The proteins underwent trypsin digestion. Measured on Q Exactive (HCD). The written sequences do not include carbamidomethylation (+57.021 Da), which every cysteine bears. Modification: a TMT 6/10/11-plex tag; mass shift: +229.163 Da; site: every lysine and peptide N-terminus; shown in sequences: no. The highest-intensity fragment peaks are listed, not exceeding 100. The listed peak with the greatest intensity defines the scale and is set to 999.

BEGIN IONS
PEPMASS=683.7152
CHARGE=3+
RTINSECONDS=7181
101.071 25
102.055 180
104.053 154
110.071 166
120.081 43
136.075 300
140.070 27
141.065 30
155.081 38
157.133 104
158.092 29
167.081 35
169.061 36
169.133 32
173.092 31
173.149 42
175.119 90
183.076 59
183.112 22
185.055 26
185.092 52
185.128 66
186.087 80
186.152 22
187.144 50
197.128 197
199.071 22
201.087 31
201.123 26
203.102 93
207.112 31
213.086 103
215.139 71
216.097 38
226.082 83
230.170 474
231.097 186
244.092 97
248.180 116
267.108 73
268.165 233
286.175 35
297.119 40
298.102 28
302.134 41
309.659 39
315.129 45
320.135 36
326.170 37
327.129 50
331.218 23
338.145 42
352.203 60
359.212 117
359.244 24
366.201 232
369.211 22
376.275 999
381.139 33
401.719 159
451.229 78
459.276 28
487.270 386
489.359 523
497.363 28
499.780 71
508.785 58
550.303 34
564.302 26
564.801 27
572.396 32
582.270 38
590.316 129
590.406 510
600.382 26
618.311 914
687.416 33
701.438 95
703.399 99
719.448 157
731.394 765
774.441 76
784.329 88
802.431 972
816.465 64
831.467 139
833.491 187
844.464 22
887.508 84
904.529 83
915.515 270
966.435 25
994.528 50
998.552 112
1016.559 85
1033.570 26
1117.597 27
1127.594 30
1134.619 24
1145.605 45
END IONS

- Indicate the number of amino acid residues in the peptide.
  14 amino acid residues.

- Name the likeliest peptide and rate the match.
  EQMIALTEANETLK [high, 99%]

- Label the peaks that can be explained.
  y1 (376.275); y2 (489.359); y3 (590.406); y4 (719.448); y5 (833.491); y6 (904.529); y7 (1033.570); y8 (1134.619); b1 (359.212); b2 (487.270); b3 (618.311); b4 (731.394); b5 (802.431); b6 (915.515); b7 (1016.559); b8 (1145.605); y1-NH3 (359.244); y3-H2O (572.396); y4-H2O (701.438); y5-NH3 (816.465); y6-NH3 (887.508); y8-NH3 (1117.597); b7-H2O (998.552); b8-H2O (1127.594); a1 (331.218); a2 (459.276); a3 (590.316); a4 (703.399); a5 (774.441); int IA-CO (157.133); int AN-CO (158.092); int EA-CO (173.092); int EA-H2O (183.076); int IA (185.128); int AN (186.087); int LT-CO (187.144); int LT-H2O (197.128); int EA (201.087); int TE-CO (203.102); int TE-H2O (213.086); int LT (215.139); int NE-CO (216.097); int NE-H2O (226.082); int TE (231.097); int NE (244.092); int ALT-H2O (268.165); int ALT (286.175); int EAN-H2O (297.119); int TEA (302.134); int EAN (315.129); immonium Q (101.071); immonium E (102.055); immonium M (104.053); intact tag (230.170)

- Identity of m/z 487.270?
  The ion at m/z 487.270 is b2, corresponding to the first 2 residues (EQ), charge 1+.

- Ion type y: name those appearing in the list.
  y1, y2, y3, y4, y5, y6, y7 and y8.